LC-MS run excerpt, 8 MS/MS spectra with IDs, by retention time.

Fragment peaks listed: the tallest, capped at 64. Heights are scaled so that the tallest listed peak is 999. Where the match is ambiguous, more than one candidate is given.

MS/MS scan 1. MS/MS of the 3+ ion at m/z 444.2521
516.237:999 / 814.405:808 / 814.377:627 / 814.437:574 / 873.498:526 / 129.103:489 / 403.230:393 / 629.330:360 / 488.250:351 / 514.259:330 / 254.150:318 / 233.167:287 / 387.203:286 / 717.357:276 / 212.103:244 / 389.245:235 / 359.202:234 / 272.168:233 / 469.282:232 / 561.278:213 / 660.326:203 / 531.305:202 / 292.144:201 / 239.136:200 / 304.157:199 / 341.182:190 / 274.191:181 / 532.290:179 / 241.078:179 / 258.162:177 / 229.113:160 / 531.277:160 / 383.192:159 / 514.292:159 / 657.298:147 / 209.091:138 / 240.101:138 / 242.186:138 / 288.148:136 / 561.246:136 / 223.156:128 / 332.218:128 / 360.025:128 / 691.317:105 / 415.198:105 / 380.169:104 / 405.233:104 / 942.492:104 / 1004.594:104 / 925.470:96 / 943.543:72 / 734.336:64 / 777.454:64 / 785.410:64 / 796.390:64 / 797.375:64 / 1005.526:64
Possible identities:
  KFIKPGVEQER (0.98)
Mass error: -4.5 ppm
Protein match: Transcription elongation factor, mitochondrial (Tefm, Q5SSK3)
Neutral mass: 1329.734 Da
Residues the ladder does not order: K1-I3, V7-Q9, E10-R11
Identified fragments:
* 258.162 = b2-H2O
* 304.157 = y2
* 389.245 = b3
* 415.198 = y3-NH3
* 514.292 = b9^2
* 660.326 = y5
* 717.357 = y6
* 796.390 = y7-H2O
* 797.375 = y7-NH3
* 814.405 = y7
* 925.470 = y8-NH3
* 942.492 = y8

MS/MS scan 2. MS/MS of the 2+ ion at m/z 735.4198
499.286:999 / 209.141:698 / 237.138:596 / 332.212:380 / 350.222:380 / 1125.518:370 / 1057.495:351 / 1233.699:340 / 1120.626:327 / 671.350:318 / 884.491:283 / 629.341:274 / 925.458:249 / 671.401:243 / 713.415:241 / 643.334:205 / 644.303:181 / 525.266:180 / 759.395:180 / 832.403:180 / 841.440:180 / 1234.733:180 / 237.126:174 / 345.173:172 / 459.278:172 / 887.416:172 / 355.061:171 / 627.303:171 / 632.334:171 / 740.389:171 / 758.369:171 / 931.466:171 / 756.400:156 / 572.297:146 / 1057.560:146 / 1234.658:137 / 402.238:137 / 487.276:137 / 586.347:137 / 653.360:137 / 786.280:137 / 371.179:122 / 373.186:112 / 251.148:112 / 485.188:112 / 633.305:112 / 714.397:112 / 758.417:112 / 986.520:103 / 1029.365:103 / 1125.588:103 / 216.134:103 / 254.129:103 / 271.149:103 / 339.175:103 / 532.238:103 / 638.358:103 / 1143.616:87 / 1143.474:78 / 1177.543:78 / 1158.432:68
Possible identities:
  HVLHVQLNRPEK (0.90)
Mass error: -0.8 ppm
Protein match: Delta(3,5)-Delta(2,4)-dienoyl-CoA isomerase, mitochondrial (Ech1, O35459)
Neutral mass: 1468.825 Da
Residues the ladder does not order: H1-V2, L7-K12
Identified fragments:
* 209.141 = a2
* 237.138 = b2
* 332.212 = b3-H2O
* 350.222 = b3
* 487.276 = b4
* 586.347 = b5
* 653.360 = b11-H2O^2
* 714.397 = b6
* 884.491 = y7
* 1120.626 = y9
* 1233.699 = y10

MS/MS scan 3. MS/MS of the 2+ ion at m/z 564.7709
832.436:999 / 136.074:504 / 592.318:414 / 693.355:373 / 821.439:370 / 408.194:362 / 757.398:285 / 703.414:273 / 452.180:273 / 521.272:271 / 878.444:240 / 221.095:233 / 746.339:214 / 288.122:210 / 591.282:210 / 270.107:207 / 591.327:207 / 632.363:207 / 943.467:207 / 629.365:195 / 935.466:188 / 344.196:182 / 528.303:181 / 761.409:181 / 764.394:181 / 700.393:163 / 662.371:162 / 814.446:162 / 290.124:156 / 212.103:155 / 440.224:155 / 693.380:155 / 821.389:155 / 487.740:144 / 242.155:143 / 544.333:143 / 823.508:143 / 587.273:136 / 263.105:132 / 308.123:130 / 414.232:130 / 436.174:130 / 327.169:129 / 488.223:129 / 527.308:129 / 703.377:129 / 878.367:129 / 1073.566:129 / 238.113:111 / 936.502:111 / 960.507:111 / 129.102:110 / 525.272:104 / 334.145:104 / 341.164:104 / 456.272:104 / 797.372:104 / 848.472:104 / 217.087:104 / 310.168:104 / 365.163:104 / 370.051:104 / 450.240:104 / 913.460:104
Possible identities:
  SGYGATALNM[Oxidation]K (0.99)
Mass error: -0.8 ppm
Protein match: NAD(P)H oxidoreductase RTN4IP1, mitochondrial (Rtn4ip1, Q924D0)
Neutral mass: 1127.527 Da
Residues the ladder does not order: S1-Y3, N9-K11
Identified fragments:
* 129.102 = y1-H2O
* 136.074 = imm Y
* 308.123 = b3
* 408.194 = y3
* 521.272 = y4
* 592.318 = y5
* 693.355 = y6
* 700.393 = y7-CH4SO
* 764.394 = y7

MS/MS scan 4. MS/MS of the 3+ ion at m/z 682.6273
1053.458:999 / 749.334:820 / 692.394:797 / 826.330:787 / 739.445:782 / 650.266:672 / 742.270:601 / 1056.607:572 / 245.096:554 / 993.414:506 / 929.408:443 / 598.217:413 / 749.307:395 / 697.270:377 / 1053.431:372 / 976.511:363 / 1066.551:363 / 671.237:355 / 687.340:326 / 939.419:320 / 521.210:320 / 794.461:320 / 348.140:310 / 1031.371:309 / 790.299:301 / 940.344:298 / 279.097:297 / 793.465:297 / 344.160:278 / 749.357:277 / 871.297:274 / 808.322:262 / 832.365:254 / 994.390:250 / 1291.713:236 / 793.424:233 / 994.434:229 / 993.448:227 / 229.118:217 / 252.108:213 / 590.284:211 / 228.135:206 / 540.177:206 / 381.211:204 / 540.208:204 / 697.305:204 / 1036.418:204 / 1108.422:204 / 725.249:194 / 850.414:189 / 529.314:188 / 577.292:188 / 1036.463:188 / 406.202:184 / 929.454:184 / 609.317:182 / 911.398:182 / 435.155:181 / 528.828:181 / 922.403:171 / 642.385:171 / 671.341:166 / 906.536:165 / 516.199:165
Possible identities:
  YDATM[Oxidation]VEINPM[Oxidation]VEDSDGK (0.90)
Mass error: -0.2 ppm
Protein match: Succinate--CoA ligase [ADP-forming] subunit beta, mitochondrial (Sucla2, Q9Z2I9)
Neutral mass: 2044.860 Da
Residues the ladder does not order: Y1-D2, A3-M5, V6-E7, P10-M11, D14-K18
Identified fragments:
* 252.108 = y5-H2O^2
* 279.097 = b2
* 435.155 = internal-DATM[Oxidation]
* 521.210 = y5
* 598.217 = b5
* 650.266 = y6
* 749.334 = y7
* 808.322 = b7-H2O
* 826.330 = b7
* 832.365 = y8-CH4SO
* 939.419 = b8
* 993.414 = y9
* 1036.418 = b9-NH3
* 1053.458 = b9

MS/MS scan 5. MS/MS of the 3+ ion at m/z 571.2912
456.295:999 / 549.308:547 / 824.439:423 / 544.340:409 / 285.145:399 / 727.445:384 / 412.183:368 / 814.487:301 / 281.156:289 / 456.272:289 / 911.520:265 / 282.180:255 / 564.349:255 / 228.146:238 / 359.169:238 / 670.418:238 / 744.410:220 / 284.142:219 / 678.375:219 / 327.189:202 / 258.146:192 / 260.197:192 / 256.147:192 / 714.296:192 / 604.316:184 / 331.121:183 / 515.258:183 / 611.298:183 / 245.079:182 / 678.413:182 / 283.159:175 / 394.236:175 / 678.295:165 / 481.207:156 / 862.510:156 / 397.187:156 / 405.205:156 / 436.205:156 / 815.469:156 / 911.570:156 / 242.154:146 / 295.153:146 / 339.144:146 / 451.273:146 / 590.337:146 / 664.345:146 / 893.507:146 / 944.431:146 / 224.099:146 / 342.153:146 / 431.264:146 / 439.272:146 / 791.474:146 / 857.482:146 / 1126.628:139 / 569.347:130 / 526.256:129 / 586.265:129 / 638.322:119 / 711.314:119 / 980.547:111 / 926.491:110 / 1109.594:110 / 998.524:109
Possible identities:
  TSNPWQSPSGTLPALR (0.90)
Mass error: -10.0 ppm
Protein match: Metaxin-1 (Mtx1, P47802)
Neutral mass: 1710.852 Da
Residues the ladder does not order: T1-W5, Q6-S7, T11-L12, P13-R16
Identified fragments:
* 282.180 = internal-LPA
* 439.272 = y4-NH3
* 456.272 = y9^2
* 456.295 = y4
* 586.265 = b5
* 670.418 = y6
* 727.445 = y7
* 814.487 = y8
* 893.507 = y9-H2O
* 911.520 = y9
* 980.547 = y10-H2O
* 1109.594 = y11-NH3
* 1126.628 = y11

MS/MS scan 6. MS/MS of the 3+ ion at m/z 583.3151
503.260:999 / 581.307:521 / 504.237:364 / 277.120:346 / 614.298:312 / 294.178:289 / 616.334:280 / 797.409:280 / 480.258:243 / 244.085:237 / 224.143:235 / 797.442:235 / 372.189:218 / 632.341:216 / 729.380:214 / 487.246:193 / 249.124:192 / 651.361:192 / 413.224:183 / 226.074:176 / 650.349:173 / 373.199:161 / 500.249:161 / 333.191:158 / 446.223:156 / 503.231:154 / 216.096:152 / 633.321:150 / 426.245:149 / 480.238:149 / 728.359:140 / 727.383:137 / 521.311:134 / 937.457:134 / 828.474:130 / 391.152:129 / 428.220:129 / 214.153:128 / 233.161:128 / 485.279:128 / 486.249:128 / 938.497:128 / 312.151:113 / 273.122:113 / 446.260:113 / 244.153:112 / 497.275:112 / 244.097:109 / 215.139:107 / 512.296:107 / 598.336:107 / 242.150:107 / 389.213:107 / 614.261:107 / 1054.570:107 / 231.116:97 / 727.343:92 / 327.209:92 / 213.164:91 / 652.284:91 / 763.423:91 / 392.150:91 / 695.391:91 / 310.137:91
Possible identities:
  VIGNQSLVNELTFSAR (0.90)
Mass error: -1.7 ppm
Protein match: Delta(3,5)-Delta(2,4)-dienoyl-CoA isomerase, mitochondrial (Ech1, O35459)
Neutral mass: 1746.923 Da
Residues the ladder does not order: V1-I2, G3-Q5, S6-V8, N9-E10, S14-R16
Identified fragments:
* 213.164 = b2
* 333.191 = y3
* 480.258 = y4
* 512.296 = b5
* 581.307 = y5
* 695.391 = b7-NH3
* 937.457 = y8
* 1054.570 = b10

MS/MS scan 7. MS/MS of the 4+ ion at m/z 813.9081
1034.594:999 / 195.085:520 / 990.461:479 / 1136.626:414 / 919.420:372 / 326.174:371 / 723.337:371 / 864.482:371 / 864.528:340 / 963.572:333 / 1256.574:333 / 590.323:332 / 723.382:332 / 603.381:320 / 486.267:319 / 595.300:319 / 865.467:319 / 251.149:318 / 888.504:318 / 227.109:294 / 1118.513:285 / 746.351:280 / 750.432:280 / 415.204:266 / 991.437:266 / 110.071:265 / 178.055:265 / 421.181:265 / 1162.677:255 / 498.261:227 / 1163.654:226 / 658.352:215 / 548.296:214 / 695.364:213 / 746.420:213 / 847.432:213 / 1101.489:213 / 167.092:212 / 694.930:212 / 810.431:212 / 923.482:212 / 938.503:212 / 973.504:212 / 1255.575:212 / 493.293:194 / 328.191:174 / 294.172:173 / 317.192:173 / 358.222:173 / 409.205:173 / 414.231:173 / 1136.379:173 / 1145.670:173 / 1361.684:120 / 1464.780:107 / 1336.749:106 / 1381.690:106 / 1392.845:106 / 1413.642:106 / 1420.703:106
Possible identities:
  GHPEPLDLHLGM[Oxidation]FLPTLLHQATEEQQER (0.90)
Mass error: -0.0 ppm
Neutral mass: 3251.603 Da
Residues the ladder does not order: G1-H2, P3-E4, P5-D7, L8-L18, T22-R28
Identified fragments:
* 110.071 = imm H
* 167.092 = a2
* 195.085 = b2
* 415.204 = y3-NH3
* 421.181 = b4
* 746.351 = b7
* 919.420 = y7
* 990.461 = y8
* 1101.489 = y9-NH3
* 1118.513 = y9
* 1255.575 = y10

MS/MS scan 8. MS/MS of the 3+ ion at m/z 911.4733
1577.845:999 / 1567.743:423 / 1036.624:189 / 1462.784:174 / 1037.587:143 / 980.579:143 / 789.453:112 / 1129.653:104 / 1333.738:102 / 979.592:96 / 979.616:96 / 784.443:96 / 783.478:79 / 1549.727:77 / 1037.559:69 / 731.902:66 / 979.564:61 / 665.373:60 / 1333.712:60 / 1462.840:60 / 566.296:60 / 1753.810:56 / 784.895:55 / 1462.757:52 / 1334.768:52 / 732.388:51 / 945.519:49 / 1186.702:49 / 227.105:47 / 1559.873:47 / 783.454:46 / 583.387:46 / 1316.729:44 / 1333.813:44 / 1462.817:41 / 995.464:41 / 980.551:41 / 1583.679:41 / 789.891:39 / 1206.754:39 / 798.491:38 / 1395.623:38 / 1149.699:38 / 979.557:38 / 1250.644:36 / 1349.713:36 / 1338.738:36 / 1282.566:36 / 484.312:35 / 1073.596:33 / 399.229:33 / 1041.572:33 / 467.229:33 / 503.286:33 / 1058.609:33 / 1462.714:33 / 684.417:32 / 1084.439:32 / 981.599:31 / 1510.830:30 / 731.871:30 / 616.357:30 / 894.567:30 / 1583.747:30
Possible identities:
  VVGYFVSGC[Carbamidomethyl]DPTIMGIGPVPAINGALK (0.90)
Mass error: -3.5 ppm
Protein match: 3-ketoacyl-CoA thiolase, mitochondrial (Acaa2, Q8BWT1)
Neutral mass: 2731.398 Da
Residues the ladder does not order: V1-F5, S7-T12, I13-G15, P18-V19, P20-K27
Identified fragments:
* 566.296 = b5
* 665.373 = b6
* 783.478 = y8
* 979.592 = y10
* 1036.624 = y11
* 1149.699 = y12
* 1282.566 = b12
* 1583.747 = b15
* 1753.810 = b17

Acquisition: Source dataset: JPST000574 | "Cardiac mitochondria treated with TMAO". Source species: Mus musculus. Recorded for this sample: run type: fraction series; material: cardiac mitochondria; extract: SDS-PAGE in-gel tryptic digest. The protease here was trypsin. Analysis was carried out on TripleTOF 5600.